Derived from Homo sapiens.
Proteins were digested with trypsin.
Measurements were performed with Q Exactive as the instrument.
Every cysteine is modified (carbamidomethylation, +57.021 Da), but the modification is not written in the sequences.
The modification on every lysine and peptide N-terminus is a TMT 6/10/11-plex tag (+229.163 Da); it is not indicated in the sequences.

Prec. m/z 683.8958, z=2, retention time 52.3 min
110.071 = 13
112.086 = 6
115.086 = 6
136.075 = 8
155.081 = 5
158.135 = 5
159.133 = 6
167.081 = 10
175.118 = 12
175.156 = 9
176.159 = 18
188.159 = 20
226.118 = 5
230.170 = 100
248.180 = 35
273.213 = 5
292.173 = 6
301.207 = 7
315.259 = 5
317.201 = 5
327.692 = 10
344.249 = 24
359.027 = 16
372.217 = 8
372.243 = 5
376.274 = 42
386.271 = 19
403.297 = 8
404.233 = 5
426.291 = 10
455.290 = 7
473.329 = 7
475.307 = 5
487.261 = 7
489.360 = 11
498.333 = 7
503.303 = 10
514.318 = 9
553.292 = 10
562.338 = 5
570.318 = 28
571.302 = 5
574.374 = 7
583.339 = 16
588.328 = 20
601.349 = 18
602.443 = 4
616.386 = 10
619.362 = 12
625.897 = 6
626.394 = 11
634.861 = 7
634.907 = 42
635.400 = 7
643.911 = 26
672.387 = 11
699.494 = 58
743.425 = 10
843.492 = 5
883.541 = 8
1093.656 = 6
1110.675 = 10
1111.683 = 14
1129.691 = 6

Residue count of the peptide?
It contains 7 residues.

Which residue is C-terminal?
The residue is lysine (K).

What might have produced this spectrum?
RS(+79.97)DPLLK
How sure: 99%

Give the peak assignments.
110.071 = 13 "unassigned"
112.086 = 6 "imm(R-NH3)"
115.086 = 6 "unassigned"
136.075 = 8 "unassigned"
155.081 = 5 "unassigned"
158.135 = 5 "unassigned"
159.133 = 6 "unassigned"
167.081 = 10 "unassigned"
175.118 = 12 "unassigned"
175.156 = 9 "unassigned"
176.159 = 18 "unassigned"
188.159 = 20 "unassigned"
226.118 = 5 "unassigned"
230.170 = 100 "tag ion"
248.180 = 35 "unassigned"
273.213 = 5 "unassigned"
292.173 = 6 "unassigned"
301.207 = 7 "unassigned"
315.259 = 5 "unassigned"
317.201 = 5 "unassigned"
327.692 = 10 "unassigned"
344.249 = 24 "unassigned"
359.027 = 16 "unassigned"
372.217 = 8 "unassigned"
372.243 = 5 "unassigned"
376.274 = 42 "y1"
386.271 = 19 "b1"
403.297 = 8 "unassigned"
404.233 = 5 "unassigned"
426.291 = 10 "unassigned"
455.290 = 7 "b2-H3PO4"
473.329 = 7 "unassigned"
475.307 = 5 "unassigned"
487.261 = 7 "b6-H2O^2"
489.360 = 11 "y2"
498.333 = 7 "unassigned"
503.303 = 10 "unassigned"
514.318 = 9 "unassigned"
553.292 = 10 "unassigned"
562.338 = 5 "unassigned"
570.318 = 28 "b3-H3PO4"
571.302 = 5 "unassigned"
574.374 = 7 "unassigned"
583.339 = 16 "unassigned"
588.328 = 20 "unassigned"
601.349 = 18 "unassigned"
602.443 = 4 "y3"
616.386 = 10 "unassigned"
619.362 = 12 "unassigned"
625.897 = 6 "unassigned"
626.394 = 11 "unassigned"
634.861 = 7 "unassigned"
634.907 = 42 "parent-H3PO4^2"
635.400 = 7 "unassigned"
643.911 = 26 "unassigned"
672.387 = 11 "unassigned"
699.494 = 58 "y4"
743.425 = 10 "unassigned"
843.492 = 5 "unassigned"
883.541 = 8 "y6-H3PO4"
1093.656 = 6 "unassigned"
1110.675 = 10 "unassigned"
1111.683 = 14 "unassigned"
1129.691 = 6 "unassigned"

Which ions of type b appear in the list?
b1.

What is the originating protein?
Protocadherin gamma-C3 (PCDHGC3, Q9UN70), residues 768 to 774.